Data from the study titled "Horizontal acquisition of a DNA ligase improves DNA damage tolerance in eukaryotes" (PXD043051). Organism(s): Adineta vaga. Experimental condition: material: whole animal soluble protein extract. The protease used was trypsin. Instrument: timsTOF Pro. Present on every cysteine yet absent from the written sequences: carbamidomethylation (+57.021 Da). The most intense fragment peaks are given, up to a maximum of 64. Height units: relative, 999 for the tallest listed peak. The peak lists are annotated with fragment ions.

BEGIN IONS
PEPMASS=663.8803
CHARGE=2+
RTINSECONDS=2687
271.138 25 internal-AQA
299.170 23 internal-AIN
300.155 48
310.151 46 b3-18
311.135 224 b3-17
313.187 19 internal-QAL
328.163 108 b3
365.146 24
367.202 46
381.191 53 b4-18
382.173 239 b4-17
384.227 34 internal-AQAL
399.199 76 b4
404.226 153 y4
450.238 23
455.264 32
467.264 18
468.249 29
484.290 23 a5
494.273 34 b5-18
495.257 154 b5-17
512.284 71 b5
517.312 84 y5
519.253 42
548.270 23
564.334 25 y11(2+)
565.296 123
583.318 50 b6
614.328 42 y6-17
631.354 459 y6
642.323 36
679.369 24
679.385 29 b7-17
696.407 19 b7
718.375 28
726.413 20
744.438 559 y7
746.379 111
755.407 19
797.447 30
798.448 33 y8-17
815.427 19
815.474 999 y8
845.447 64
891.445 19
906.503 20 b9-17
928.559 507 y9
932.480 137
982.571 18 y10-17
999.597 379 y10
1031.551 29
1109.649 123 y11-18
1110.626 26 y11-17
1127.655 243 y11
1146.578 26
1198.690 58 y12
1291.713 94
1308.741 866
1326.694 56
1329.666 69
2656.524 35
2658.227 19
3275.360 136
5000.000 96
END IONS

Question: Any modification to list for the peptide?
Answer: The answer is no.

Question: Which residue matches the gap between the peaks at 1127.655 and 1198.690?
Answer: The peaks are 71.035 apart, matching alanine (A) with residue mass 71.037.

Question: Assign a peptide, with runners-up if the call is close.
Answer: QAQALAINISAAR
Certainty: 99%
Lower-ranked matches: none found

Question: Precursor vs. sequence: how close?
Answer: The deviation from the calculated m/z of 663.8781 is +3.4 ppm.

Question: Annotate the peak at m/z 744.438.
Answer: m/z 744.438 represents y7, namely the last 7 residues (INISAAR), charge 1+.

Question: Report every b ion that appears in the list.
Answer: b3, b4, b5, b6 and b7.